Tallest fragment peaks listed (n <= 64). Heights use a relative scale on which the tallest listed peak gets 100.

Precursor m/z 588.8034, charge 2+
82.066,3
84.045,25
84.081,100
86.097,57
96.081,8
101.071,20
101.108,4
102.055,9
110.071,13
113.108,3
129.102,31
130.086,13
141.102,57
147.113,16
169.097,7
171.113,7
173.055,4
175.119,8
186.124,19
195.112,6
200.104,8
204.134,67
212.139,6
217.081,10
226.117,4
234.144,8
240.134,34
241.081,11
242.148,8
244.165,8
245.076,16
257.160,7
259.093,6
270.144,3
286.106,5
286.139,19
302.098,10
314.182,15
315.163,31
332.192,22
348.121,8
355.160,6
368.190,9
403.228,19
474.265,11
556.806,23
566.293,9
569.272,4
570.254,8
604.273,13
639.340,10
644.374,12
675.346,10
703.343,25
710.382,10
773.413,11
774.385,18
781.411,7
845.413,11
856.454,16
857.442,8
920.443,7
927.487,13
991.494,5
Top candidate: K[+57.0215]AM[+15.9949]EAVAAQGK
Estimated probability: 0.55
Not ruled out: [+57.0215]-KAM[+15.9949]EAVAAQGK (0.35)
Measured neutral mass: 1175.592 Da
Ion assignments (first sequence):
82.066,3 = none
84.045,25 = imm(E-H2O)
84.081,100 = imm(K-NH3)
86.097,57 = none
96.081,8 = none
101.071,20 = imm(Q)
101.108,4 = imm(K)
102.055,9 = imm(E)
110.071,13 = none
113.108,3 = none
129.102,31 = y1-H2O
130.086,13 = y1-NH3
141.102,57 = none
147.113,16 = y1
169.097,7 = none
171.113,7 = none
173.055,4 = none
175.119,8 = none
186.124,19 = y2-H2O
195.112,6 = none
200.104,8 = none
204.134,67 = y2
212.139,6 = none
217.081,10 = none
226.117,4 = none
234.144,8 = none
240.134,34 = b2-NH3
241.081,11 = none
242.148,8 = internal-AVA
244.165,8 = none
245.076,16 = none
257.160,7 = b2
259.093,6 = none
270.144,3 = none
286.106,5 = none
286.139,19 = none
302.098,10 = none
314.182,15 = y7-NH3^2
315.163,31 = y3-NH3
332.192,22 = y3
348.121,8 = internal-AM[+15.9949]E
355.160,6 = none
368.190,9 = none
403.228,19 = y4
474.265,11 = y5
556.806,23 = p-CH4SO^2
566.293,9 = none
569.272,4 = none
570.254,8 = none
604.273,13 = b5
639.340,10 = b6-CH4SO
644.374,12 = y7
675.346,10 = a6
703.343,25 = b6
710.382,10 = b7-CH4SO
773.413,11 = y8
774.385,18 = b7
781.411,7 = none
845.413,11 = b8
856.454,16 = y9-CH4SO
857.442,8 = none
920.443,7 = y9
927.487,13 = y10-CH4SO
991.494,5 = y10

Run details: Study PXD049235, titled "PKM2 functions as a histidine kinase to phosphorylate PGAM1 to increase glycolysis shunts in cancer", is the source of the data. This one is from Homo sapiens. Conditions of this sample: strain: A549; material: cells; extract: PGAM1 immunoprecipitate, in-gel digest. Enzymatic digestion was performed using trypsin. For these measurements the instrument was Q Exactive HF and fragmentation was done by HCD.